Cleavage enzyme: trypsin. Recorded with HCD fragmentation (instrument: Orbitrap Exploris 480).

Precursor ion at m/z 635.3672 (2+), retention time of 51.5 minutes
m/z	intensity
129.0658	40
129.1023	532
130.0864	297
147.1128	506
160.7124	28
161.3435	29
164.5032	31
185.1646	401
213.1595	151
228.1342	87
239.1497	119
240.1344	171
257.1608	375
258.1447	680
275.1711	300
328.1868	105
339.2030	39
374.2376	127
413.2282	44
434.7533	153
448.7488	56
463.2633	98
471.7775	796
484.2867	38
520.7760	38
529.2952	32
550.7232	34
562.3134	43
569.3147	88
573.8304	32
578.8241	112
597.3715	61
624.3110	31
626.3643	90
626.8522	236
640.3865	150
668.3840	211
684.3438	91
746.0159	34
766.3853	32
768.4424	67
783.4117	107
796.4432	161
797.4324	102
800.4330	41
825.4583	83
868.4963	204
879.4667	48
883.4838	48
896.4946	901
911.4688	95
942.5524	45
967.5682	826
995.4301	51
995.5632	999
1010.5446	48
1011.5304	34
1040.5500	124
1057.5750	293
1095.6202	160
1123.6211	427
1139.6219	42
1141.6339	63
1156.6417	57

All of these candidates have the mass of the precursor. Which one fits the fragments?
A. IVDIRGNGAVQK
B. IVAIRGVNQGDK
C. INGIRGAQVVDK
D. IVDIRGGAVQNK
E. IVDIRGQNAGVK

Final answer: A, IVDIRGNGAVQK. For the b and y ions, the match counts are 20 for A, 8 for B, 6 for C, 12 for D and 15 for E.

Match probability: 99%
Peak annotations: 129.0658 [int. GA] | 129.1023 [y1-H2O] | 130.0864 [y1-NH3] | 147.1128 [y1] | 185.1646 [a2] | 213.1595 [b2] | 228.1342 [int. VQ] | 257.1608 [y2-H2O] | 258.1447 [y2-NH3] | 275.1711 [y2] | 328.1868 [b3] | 374.2376 [y3] | 413.2282 [b8 2+] | 448.7488 [b9 2+] | 463.2633 [y9-NH3 2+] | 471.7775 [y9 2+] | 484.2867 [int. VDIR] | 520.7760 [y10-NH3 2+] | 529.2952 [y10 2+] | 562.3134 [b11 2+] | 578.8241 [y11 2+] | 597.3715 [b5] | 626.3643 [p-H2O 2+] | 626.8522 [p-NH3 2+] | 768.4424 [b7] | 825.4583 [b8] | 868.4963 [a9] | 879.4667 [b9-NH3] | 896.4946 [b9] | 942.5524 [y9] | 967.5682 [a10] | 995.5632 [b10] | 1040.5500 [y10-NH3] | 1057.5750 [y10] | 1095.6202 [a11] | 1123.6211 [b11] | 1139.6219 [y11-NH3] | 1156.6417 [y11]